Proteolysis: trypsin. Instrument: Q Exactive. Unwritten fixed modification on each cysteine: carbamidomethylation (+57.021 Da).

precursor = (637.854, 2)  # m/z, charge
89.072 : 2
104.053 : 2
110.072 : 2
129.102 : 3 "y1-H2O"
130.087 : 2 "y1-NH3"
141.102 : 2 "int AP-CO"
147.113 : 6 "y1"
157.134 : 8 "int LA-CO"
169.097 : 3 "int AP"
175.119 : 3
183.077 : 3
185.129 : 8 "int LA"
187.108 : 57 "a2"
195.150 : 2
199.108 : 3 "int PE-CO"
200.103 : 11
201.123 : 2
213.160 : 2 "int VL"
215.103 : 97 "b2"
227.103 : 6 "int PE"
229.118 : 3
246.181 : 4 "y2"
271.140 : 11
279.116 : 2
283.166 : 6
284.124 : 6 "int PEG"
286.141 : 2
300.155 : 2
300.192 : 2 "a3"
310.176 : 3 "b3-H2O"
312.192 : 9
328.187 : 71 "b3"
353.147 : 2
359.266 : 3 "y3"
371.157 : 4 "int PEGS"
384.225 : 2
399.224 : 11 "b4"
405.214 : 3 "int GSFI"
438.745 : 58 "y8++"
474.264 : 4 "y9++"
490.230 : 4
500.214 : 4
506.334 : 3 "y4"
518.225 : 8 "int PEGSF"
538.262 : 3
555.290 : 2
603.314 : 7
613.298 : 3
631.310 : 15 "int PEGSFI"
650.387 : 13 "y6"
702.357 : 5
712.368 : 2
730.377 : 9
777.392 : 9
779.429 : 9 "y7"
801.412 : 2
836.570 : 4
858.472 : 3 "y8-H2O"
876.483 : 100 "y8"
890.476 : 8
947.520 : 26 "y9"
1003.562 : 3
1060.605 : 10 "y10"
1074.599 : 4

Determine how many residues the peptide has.
It contains 12 residues.

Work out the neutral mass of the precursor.
In daltons, 1273.693, from (m/z − 1.00728) × 2.

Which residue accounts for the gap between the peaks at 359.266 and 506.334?
Observed difference: 147.068. Matching residue: phenylalanine (F). Residue mass: 147.068.

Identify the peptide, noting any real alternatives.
{"DVLAPEGSFIVK": "99%"}

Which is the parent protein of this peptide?
Ribosomal RNA large subunit methyltransferase E (rlmE, Q7MYY0), residues 153 to 164.

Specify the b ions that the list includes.
b2, b3 and b4.